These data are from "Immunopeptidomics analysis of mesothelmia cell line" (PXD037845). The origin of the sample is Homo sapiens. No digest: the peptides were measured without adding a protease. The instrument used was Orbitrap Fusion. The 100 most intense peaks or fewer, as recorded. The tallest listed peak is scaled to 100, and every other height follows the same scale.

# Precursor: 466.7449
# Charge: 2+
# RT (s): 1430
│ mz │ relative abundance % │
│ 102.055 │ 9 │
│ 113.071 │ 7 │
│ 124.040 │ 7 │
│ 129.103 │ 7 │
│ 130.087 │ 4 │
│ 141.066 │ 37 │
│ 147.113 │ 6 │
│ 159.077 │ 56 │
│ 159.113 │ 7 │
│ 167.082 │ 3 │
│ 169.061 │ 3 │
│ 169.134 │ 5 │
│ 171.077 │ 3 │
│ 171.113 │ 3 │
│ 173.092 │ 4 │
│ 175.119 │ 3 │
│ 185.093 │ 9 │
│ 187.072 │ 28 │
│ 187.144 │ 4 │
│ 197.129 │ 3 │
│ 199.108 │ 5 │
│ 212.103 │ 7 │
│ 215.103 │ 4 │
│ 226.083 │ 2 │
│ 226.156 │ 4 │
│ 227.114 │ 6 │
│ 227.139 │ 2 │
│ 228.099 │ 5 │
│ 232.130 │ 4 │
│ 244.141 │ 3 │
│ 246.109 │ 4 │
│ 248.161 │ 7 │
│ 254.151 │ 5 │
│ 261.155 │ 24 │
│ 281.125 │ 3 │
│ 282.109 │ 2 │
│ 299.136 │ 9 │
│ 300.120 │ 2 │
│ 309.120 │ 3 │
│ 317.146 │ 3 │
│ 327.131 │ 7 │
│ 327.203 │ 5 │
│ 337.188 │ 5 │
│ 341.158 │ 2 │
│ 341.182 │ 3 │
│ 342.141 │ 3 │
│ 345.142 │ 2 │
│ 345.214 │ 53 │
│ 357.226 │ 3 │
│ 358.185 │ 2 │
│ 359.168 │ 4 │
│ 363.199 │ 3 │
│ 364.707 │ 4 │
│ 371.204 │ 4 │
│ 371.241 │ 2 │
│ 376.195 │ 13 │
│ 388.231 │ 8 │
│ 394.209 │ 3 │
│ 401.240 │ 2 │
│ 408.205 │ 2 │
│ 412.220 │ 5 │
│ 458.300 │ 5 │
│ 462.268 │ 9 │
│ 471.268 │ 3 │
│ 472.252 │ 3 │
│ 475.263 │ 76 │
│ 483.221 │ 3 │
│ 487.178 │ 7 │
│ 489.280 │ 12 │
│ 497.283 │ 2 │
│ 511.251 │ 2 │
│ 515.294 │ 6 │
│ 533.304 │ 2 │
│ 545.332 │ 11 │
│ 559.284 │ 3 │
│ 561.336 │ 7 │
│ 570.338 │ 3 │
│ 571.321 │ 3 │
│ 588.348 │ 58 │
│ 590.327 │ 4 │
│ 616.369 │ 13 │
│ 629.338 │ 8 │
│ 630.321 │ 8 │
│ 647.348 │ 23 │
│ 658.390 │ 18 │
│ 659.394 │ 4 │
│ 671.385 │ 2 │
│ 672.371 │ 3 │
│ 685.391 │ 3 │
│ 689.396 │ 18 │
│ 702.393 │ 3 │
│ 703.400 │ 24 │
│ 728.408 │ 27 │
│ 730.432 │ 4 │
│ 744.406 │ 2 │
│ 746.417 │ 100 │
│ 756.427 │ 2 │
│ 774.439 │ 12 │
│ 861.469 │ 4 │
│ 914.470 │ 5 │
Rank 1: GEGTISRNV (confident)
Elemental formula: C37H65N13O15 | Matched intensity: 46% | Backbone bonds with an ion: 7 of 8 | Protein's organism: Homo sapiens | Residues whose order the peaks leave open: G1-E2
Explained peaks:
Imm-E: 102.055
a2: 159.077
b2-H2O: 169.061
b2: 187.072
y2-NH3: 215.103
b3-H2O: 226.083
y2: 232.130
SR internal: 244.141
b4-H2O: 327.131
b4: 345.142
ISR internal: 357.226
SRN internal: 358.185
y7-H2O^2: 364.707
y3-NH3: 371.204
y3: 388.231
b8^2: 408.205
ISRN internal: 471.268
y4: 475.263
y5-H2O: 570.338
y5-NH3: 571.321
y5: 588.348
y6-H2O: 671.385
y6-NH3: 672.371
y6: 689.396
y7-H2O: 728.408
y7: 746.417
Apparently also in the isolation window: ASASASLPTK (2+), giving y1 147.113, y2 248.161, b4 317.146, y3 345.214, y4 458.300, y5 545.332, y6 616.369, y7 703.400, y8 774.439, y9 861.469